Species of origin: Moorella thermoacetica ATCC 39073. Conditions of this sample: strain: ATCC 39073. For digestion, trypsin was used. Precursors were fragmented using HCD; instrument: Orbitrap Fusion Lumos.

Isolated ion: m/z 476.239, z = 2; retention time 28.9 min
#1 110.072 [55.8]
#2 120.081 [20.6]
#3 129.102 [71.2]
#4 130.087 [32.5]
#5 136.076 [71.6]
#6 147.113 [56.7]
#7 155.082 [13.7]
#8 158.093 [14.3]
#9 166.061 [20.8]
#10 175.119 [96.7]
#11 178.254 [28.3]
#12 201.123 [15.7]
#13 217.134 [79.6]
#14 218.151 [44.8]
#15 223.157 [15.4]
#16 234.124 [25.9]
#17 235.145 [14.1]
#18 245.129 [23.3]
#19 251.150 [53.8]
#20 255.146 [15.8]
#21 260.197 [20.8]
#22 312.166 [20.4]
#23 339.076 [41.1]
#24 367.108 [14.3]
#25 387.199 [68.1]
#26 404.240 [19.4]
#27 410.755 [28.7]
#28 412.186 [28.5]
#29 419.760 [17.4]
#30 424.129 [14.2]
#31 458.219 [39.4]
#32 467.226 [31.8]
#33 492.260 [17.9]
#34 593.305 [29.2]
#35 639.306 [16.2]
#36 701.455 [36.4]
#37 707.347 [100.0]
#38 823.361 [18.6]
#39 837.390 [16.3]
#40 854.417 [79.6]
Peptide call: PFNTYGPR
Reliability: confident
Mods: none; Molecular formula: C44H62N12O12; Monoisotopic mass: 950.4610 Da; Share of listed intensity explained: 42%; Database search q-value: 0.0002; Neutral mass: 950.463 Da; Order taken from the database: Y5-P7
Annotated peaks:
y1 175.119
y4 492.260
y5 593.305
y6 707.347
y7 854.417
b2 245.129
y1-NH3 158.093
y2-NH3 255.146
y3-NH3 312.166
y7-NH3 837.390
a2 217.134
internal GP 155.082
imm F 120.081
imm Y 136.076